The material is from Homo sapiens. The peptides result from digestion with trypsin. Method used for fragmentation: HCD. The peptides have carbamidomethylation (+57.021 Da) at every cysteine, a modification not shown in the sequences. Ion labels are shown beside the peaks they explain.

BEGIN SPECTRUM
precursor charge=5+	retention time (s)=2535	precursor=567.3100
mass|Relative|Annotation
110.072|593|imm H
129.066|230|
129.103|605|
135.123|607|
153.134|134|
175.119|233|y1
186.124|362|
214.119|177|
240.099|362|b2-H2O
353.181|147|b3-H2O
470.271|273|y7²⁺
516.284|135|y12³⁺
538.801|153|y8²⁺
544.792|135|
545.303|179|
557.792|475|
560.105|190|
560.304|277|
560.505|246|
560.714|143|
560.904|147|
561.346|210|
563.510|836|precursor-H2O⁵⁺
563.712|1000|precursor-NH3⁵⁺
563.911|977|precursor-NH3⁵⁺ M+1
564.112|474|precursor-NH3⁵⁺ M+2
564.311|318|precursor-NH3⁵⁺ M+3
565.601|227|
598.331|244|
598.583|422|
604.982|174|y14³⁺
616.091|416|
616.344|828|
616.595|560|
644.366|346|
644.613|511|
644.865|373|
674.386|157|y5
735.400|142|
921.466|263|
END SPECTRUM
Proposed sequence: EQLAALKKHHEEEIVHHKKEIER picked at isotope +1, highly likely
Chemical formula: C124H203N39O37
Matched intensity: 41%
Source protein: ATPase inhibitor, mitochondrial (ATP5IF1, Q9UII2)
Species: Homo sapiens
Order taken from the database: E1-H9, H10-E11, E12-V15, H17-K18, K19-E22